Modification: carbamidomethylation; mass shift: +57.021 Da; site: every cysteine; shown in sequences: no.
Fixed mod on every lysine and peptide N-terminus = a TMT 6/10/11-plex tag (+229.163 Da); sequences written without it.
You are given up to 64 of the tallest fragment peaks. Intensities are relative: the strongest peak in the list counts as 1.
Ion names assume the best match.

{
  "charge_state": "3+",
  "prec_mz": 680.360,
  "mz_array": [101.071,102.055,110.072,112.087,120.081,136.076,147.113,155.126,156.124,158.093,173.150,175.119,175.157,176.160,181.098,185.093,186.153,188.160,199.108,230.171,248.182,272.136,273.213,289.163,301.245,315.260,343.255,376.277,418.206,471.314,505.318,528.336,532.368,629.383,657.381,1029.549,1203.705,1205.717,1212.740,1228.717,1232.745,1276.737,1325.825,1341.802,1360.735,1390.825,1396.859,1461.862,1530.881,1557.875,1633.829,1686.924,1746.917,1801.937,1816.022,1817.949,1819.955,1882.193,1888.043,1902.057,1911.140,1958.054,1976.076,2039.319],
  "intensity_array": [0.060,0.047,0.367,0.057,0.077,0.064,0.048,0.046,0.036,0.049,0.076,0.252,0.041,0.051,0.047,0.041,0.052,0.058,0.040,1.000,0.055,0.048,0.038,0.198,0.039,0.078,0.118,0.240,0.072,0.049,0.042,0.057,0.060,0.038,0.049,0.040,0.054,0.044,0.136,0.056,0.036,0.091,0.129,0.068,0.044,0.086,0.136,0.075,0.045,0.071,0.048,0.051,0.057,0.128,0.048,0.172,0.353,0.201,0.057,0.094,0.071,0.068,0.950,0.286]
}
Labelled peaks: [(175.12, "y1+"), (289.16, "y2+"), (418.21, "y3+"), (343.26, "b1+"), (471.31, "b2+"), (528.34, "b3+"), (657.38, "b4+"), (158.09, "y1-NH3+"), (272.14, "y2-NH3+"), (1228.72, "b7-CH4SO+"), (1341.80, "b8-CH4SO+"), (1557.88, "b10-CH4SO+"), (1686.92, "b11-CH4SO+"), (315.26, "a1+"), (629.38, "a4+"), (101.07, "immonium Q"), (102.06, "immonium E"), (112.09, "immonium R-NH3"), (230.17, "tag ion")]
Candidate sequences:
  LQGEM(ox)MKLSEENR, about even
  LQGEMM(ox)KLSEENR, about even
The doubt is over which residue is modified.
Protein: Vesicle-associated membrane protein-associated protein A (VAPA, Q9P0L0) | Location: 182-194 | Measured neutral mass: 2038.058 Da

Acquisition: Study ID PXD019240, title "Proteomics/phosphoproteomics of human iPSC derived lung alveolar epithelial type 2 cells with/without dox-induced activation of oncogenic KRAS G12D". Sample origin: Homo sapiens. The sample: strain: iPSC line with NKX2-1 GFP and SFTPC tdTomato reporters; material: iPSC-derived alveolar epithelial type 2 cells; genotype: doxycycline-inducible KRAS G12D in AAVS1; extract: whole proteome; tmt mix: doxycycline vs vehicle. Protease for the digest: trypsin. Run on Q Exactive HF-X. Charge deconvolution was applied to those fragments whose charge was readable.